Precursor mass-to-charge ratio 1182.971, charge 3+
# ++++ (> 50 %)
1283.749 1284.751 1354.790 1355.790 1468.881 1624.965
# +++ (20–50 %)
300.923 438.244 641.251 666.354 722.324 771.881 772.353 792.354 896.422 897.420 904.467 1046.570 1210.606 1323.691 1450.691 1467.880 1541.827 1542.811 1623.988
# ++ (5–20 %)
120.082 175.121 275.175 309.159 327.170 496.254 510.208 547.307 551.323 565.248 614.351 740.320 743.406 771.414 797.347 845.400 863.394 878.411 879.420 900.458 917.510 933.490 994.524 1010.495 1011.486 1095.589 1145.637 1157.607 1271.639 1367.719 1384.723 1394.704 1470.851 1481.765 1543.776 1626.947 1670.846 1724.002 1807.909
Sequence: TALTNLMGQNLGGLIIEPTQSALDTTNIDLYQK
Match probability: 0.90
Mods: none
Intensity explained: 20%
Ion assignments: {"y2": 275.175, "y3": 438.244, "y4": 551.323, "y5": 666.354, "y8": 994.524, "y9": 1095.589, "y10": 1210.606, "y11": 1323.691, "y12": 1394.704, "y13": 1481.765, "y16": 1807.909, "y16^2": 904.467, "b6": 614.351, "b11": 1157.607, "b13": 1271.639, "b14": 1384.723, "b14-NH3": 1367.719}

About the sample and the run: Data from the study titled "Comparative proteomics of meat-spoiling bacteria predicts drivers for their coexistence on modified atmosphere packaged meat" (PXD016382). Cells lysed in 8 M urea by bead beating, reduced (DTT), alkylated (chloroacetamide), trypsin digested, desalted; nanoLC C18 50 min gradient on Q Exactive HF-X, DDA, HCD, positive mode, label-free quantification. Sample conditions: material: bacterial cells; medium: meat simulation medium; time: exponential growth phase. The enzyme used for digestion was trypsin. Data were collected with HCD fragmentation on Q Exactive HF-X.